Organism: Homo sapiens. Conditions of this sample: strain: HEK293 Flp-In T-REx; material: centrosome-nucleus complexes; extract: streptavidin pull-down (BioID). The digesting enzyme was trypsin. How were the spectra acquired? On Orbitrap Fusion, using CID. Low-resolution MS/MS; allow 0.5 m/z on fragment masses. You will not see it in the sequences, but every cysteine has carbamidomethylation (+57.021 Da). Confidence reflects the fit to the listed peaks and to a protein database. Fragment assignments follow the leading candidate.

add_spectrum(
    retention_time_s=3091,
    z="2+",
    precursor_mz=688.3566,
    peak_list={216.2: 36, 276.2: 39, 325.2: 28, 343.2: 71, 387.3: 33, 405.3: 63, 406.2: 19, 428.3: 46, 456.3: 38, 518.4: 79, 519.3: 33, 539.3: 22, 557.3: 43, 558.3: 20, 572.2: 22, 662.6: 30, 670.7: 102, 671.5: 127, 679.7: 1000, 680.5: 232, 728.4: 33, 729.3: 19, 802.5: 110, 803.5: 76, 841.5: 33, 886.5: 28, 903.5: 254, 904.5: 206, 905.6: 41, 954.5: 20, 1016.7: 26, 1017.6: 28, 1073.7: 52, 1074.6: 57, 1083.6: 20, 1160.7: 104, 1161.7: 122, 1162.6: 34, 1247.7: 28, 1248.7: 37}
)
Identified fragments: 216.2 b2+; 276.2 y2+; 343.2 b4-NH3+; 387.3 y3-H2O+; 405.3 y3+; 406.2 y3+ 13C; 456.3 b5-NH3+; 518.4 y4+; 519.3 y4+ 13C; 557.3 b6-NH3+; 558.3 b6-NH3+ 13C; 671.5 y6-NH3+ or b7-NH3+; 679.7 precursor-H2O++; 728.4 b8-NH3+; 729.3 b8-NH3+ 13C; 802.5 y7+; 841.5 b9-NH3+; 886.5 y8-NH3+; 903.5 y8+; 954.5 b10-NH3+; 1016.7 y9+; 1073.7 y10+; 1083.6 b11-NH3+; 1160.7 y11+; 1247.7 y12+
Ranked matches:
* QSSGLTNGIIEEK - almost certain
Elemental formula: C57H98N16O23 | Theoretical neutral mass: 1374.6991 Da | Precursor error: -0.3 ppm | Matched intensity: 68% | Backbone bonds with an ion: 9 of 12 | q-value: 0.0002 | Taxon: Homo sapiens | Precursor neutral mass: 1374.699 Da | Residues the ladder does not order: N7-I9, E12-K13